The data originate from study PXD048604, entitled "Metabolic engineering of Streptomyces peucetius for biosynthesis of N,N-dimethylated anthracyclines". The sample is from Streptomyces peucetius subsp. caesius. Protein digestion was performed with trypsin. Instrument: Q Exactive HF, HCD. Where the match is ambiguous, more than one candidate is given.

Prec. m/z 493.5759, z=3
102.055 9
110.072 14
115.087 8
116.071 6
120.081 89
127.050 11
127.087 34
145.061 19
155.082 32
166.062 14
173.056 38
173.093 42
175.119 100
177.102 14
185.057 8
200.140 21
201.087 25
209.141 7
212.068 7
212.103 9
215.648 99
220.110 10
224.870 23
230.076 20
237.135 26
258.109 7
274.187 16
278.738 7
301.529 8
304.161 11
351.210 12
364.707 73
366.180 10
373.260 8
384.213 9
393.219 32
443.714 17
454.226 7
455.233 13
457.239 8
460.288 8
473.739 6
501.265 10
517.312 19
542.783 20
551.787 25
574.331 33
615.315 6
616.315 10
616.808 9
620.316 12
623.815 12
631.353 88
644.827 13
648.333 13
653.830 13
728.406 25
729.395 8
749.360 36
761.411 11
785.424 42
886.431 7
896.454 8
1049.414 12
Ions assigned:
* 120.081 = imm(F)
* 145.061 = a2
* 173.056 = b2
* 175.119 = y1
* 212.068 = b3-H2O
* 215.648 = y3²⁺
* 230.076 = b3
* 351.210 = y5²⁺
* 455.233 = y12³⁺
* 457.239 = y7-NH3²⁺
* 501.265 = y8²⁺
* 542.783 = y9-H2O²⁺
* 551.787 = y9²⁺
* 616.315 = y10-H2O²⁺
* 616.808 = y10-NH3²⁺
* 644.827 = y11-H2O²⁺
* 653.830 = y11²⁺
* 1049.414 = b10
Best candidate: DGGFTANDRDVRR
Assignment confidence: 0.99
Calculated mass: 1477.7022 Da
Cleavages seen: 8 of 12
Observed mass: 1477.706 Da
Order not shown by the fragments: A6-D8, R9-D10, V11-R12